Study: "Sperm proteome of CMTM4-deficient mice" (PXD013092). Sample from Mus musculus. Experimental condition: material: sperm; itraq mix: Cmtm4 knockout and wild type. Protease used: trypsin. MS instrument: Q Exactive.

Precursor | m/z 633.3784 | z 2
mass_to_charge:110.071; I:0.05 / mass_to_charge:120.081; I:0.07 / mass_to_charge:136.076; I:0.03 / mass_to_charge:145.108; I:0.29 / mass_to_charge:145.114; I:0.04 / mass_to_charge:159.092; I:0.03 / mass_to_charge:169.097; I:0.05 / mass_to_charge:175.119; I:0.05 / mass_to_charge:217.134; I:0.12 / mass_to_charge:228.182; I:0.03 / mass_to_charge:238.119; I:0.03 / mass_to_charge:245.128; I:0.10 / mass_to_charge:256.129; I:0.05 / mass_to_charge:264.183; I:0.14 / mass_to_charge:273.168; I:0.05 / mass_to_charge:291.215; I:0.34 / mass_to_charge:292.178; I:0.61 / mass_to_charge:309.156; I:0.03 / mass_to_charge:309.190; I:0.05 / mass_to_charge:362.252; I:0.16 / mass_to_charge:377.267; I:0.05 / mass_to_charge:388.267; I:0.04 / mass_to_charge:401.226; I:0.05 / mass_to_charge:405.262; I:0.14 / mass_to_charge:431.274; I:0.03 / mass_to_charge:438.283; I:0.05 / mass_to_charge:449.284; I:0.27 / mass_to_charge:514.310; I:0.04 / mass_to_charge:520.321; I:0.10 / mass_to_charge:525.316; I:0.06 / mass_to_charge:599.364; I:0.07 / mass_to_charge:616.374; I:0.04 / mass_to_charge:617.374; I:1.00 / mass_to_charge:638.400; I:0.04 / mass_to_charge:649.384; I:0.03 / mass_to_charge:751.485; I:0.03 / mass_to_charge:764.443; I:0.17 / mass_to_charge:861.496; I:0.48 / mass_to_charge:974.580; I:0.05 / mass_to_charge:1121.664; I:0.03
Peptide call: [iTRAQ4plex]-FIPFPASAK[iTRAQ4plex] - 99%
Chemical formula: C57[13C]6H96N12[15N]2O13
Calculated monoisotopic mass: 1264.7423 Da
Mass error: -0.1 ppm
Explained intensity: 86%
Bond coverage: 8 of 8
From protein: Tapasin (Tapbp, Q9R233)
Protein positions: 99-107
Organism: Mus musculus
Observed mass: 1264.742 Da
Ions assigned:
- imm. F, 120.081
- intact tag, 145.108
- internal PA, 169.097
- internal PF-CO, 217.134
- internal PAS-H2O, 238.119
- internal PF, 245.128
- internal PAS, 256.129
- a1, 264.183
- y1, 291.215
- b1, 292.178
- y5^2, 309.190
- y2, 362.252
- a2, 377.267
- b2, 405.262
- y3-H2O, 431.274
- y3, 449.284
- y4, 520.321
- y5-H2O, 599.364
- y5, 617.374
- b4, 649.384
- y6, 764.443
- y7, 861.496
- y8, 974.580